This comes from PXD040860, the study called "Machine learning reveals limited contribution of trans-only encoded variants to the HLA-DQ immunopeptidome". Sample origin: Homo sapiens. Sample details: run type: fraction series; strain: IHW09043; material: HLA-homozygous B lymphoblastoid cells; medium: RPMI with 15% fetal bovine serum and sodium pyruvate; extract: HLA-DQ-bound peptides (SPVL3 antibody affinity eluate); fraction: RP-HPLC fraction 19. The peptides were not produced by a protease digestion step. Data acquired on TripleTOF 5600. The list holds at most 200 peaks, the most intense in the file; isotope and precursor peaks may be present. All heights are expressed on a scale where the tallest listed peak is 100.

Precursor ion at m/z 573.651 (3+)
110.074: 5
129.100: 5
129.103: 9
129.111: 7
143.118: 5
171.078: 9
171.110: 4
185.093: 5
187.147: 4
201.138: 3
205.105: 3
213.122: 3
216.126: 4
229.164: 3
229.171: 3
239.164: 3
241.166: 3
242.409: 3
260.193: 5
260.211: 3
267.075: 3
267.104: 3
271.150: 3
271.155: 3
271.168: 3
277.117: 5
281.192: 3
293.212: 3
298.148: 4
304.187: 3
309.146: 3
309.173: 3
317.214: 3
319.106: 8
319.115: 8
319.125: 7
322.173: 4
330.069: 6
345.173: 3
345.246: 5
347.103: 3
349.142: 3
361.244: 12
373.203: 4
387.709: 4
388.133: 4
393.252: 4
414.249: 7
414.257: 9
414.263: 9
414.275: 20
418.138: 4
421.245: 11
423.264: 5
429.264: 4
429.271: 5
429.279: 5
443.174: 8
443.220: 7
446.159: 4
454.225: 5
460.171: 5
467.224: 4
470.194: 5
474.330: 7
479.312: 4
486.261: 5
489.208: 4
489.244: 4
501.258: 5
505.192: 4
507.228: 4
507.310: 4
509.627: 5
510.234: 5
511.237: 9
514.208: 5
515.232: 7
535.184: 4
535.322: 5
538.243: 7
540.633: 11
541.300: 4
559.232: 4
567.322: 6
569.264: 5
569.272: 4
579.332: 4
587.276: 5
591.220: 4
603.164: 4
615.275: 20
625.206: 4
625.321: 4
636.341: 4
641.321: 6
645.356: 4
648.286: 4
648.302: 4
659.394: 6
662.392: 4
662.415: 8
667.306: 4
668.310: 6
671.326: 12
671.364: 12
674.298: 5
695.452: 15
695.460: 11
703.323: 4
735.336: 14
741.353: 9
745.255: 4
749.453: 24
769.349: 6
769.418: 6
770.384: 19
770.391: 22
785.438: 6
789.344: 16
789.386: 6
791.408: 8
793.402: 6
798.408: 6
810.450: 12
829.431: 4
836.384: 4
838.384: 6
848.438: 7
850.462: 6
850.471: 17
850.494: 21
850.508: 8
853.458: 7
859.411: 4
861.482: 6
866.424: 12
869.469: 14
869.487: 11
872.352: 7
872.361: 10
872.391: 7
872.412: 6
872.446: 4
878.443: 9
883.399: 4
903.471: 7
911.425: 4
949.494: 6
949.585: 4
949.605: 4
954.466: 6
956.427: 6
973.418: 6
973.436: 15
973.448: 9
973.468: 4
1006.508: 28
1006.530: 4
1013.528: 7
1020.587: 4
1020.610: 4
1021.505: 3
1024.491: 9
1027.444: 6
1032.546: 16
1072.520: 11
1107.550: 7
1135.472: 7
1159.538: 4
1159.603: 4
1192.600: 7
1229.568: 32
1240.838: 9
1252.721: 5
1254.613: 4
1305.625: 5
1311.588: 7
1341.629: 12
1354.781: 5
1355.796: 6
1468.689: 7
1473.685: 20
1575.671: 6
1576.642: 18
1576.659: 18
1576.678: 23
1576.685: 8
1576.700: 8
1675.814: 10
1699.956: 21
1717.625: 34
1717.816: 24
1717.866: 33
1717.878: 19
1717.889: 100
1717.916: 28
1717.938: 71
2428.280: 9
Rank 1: VPM(+15.99)RQAAVTSTSLTIK
Posterior probability: 0.90
PTMs: oxidation on M3
Formula: C73H131N21O24S
Monoisotopic mass: 1717.9397 Da
Protein: B-cell receptor CD22 (CD22, P20273)
Organism: Homo sapiens
Precursor neutral mass: 1717.931 Da
Residues whose order the peaks leave open: P2-A6, T11-S12, T14-K16
Peak assignments: 129.10 [y1-H2O]; 361.24 [y3]; 474.33 [y4]; 540.63 [y15+++]; 662.42 [y6]; 749.45 [y7]; 770.39 [b7]; 810.45 [y15++]; 850.49 [y8]; 869.47 [b8]; 1020.61 [y10]